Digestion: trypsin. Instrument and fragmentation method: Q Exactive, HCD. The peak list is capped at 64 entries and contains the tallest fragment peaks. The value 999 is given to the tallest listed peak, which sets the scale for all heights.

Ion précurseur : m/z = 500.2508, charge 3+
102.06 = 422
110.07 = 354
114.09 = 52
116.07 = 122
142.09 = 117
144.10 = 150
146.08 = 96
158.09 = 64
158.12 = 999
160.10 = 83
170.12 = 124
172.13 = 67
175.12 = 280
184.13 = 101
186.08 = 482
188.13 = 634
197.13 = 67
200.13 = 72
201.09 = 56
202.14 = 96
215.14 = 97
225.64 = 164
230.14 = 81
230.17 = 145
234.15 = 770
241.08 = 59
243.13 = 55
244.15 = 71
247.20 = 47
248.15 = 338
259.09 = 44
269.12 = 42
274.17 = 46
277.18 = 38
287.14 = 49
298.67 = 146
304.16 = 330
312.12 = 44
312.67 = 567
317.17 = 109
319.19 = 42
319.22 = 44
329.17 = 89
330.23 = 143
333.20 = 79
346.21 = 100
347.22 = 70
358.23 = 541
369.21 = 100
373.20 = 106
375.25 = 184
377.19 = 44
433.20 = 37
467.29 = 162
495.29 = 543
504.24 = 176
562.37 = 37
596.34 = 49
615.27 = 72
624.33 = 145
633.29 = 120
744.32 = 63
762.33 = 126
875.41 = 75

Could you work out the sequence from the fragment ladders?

Precursor m/z 500.2508, charge 3+, neutral mass 1497.731 Da.

Reading the y ions from the C-terminus, with water plus a proton (19.018) as the start:
y1 175.12: +156.10 = R
y2 304.16: +129.04 = E
y3 433.20: +129.04 = E
y4 504.24: +71.04 = A
y5 633.29: +129.05 = E
y6 762.33: +129.04 = E
y7 875.41: +113.08 = L/I
Last y ion to whole peptide (MH+): 623.33 = residues not identified by this step

b series (read from the N-terminus; start 1.007, a proton):
b1 358.23: +357.22 = Q with the terminal +229.16
b2 495.29: +137.06 = H
b3 624.33: +129.04 = E

We match the spectrum to (+229.16)-QHELEEAEER, calculated mass 1497.726 Da. Caveat: nothing in these steps tells L from I.

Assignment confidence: almost certain
Peak annotations:
- y1, 175.12
- y2, 304.16
- y3, 433.20
- y4, 504.24
- y5, 633.29
- y6, 762.33
- y7, 875.41
- b1, 358.23
- b2, 495.29
- b2++, 248.15
- b3, 624.33
- b3++, 312.67
- b4++, 369.21
- y1-NH3, 158.09
- y2-NH3, 287.14
- y5-H2O, 615.27
- y6-H2O, 744.32
- a1, 330.23
- a2, 467.29
- a3, 596.34
- internal EA, 201.09
- internal EL-CO, 215.14
- internal EE-H2O, 241.08
- internal EL, 243.13
- internal EE, 259.09
- immonium E, 102.06
- immonium H, 110.07
- intact tag, 230.17